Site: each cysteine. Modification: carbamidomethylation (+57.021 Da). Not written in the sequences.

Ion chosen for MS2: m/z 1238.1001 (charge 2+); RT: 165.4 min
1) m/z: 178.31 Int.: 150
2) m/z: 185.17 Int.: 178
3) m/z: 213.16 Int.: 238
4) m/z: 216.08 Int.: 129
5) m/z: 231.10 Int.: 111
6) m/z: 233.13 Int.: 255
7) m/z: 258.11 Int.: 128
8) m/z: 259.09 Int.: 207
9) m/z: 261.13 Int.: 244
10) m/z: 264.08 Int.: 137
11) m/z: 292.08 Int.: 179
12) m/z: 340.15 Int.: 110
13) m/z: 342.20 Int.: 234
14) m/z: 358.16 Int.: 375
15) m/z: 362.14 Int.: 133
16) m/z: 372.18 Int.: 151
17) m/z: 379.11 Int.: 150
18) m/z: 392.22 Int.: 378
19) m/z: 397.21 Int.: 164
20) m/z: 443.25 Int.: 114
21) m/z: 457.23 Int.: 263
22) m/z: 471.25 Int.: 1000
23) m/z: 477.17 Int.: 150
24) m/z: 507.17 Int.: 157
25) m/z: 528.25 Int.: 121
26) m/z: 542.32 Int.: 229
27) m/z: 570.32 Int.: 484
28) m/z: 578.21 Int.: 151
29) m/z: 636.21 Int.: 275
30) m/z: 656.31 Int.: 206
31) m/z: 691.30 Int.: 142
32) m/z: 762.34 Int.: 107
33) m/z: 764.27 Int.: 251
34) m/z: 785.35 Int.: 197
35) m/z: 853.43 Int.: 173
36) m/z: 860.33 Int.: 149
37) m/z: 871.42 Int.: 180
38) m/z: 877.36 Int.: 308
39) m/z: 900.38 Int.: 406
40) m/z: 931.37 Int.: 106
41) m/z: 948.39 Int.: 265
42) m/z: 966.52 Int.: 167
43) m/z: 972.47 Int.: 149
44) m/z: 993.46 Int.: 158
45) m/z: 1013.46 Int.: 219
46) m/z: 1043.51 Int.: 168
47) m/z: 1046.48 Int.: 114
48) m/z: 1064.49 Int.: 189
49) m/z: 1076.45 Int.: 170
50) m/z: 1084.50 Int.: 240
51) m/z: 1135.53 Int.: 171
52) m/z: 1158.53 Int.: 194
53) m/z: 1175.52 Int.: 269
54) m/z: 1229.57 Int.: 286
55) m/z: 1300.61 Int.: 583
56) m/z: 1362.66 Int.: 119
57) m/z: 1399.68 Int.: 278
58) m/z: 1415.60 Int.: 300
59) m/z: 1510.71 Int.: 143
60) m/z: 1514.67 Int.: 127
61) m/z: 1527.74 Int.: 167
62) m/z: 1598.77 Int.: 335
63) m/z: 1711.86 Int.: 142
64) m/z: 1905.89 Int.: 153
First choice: VIEEVPGELMQEDLATDDVM(ox)LL (prob. 50%) or VIEEVPGELM(ox)QEDLATDDVMLL (prob. 40%)
The peaks do not settle the modification site.
Observed mass: 2474.186 Da
Assigned peaks (first sequence): 185.17: a2 | 213.16: b2 | 340.15: EEV-H2O internal | 342.20: b3 | 358.16: EEV internal | 362.14: DVM(ox) internal | 372.18: IEE internal | 392.22: y3 | 397.21: PGEL internal | 443.25: a4 | 471.25: b4 | 477.17: DDVM(ox) internal | 528.25: PGELM internal | 542.32: a5 | 570.32: b5 | 656.31: PGELMQ internal | 853.43: b8 | 966.52: b9 | 1905.89: y17

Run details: The sample was taken from Homo sapiens. Recorded for this sample: method: Orbitrap Fusion Lumos, chymotrypsin digest, EThcD. The proteins had been digested by chymotrypsin. Precursor fragmentation: HCD.